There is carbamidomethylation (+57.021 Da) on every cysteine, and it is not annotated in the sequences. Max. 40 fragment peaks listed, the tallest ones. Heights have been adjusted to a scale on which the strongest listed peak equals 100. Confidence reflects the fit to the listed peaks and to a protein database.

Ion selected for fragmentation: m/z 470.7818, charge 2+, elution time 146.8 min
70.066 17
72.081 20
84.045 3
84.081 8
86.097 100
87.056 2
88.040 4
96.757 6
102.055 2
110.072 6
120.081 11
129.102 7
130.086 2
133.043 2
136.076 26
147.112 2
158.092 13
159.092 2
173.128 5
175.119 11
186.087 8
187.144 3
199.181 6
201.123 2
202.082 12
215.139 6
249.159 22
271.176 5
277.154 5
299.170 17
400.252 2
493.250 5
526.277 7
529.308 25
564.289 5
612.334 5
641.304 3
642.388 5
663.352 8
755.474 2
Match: NALIPSGIR
Confidence: 98%
Formula: C41H73N13O12; Error: -1.2 ppm; Intensity explained: 51%; Bond coverage: 4 of 8; Protein match: Serine hydroxymethyltransferase (TRIADDRAFT_20682, B3RMG8); Residues: 382-390
Labelled peaks:
70.066 17 imm P
72.081 20 unknown
84.045 3 unknown
84.081 8 unknown
86.097 100 imm L/I
87.056 2 a1
88.040 4 unknown
96.757 6 unknown
102.055 2 unknown
110.072 6 unknown
120.081 11 unknown
129.102 7 unknown
130.086 2 unknown
133.043 2 unknown
136.076 26 unknown
147.112 2 unknown
158.092 13 a2
159.092 2 unknown
173.128 5 unknown
175.119 11 y1
186.087 8 b2
187.144 3 unknown
199.181 6 unknown
201.123 2 unknown
202.082 12 unknown
215.139 6 unknown
249.159 22 unknown
271.176 5 a3
277.154 5 unknown
299.170 17 b3
400.252 2 unknown
493.250 5 unknown
526.277 7 unknown
529.308 25 y5
564.289 5 unknown
612.334 5 unknown
641.304 3 unknown
642.388 5 y6
663.352 8 unknown
755.474 2 y7

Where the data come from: The sample comes from Trichoplax sp. H2. The sample: material: whole animals. The peptides come from proteins digested with trypsin. Spectra from Q Exactive, fragmentation method HCD.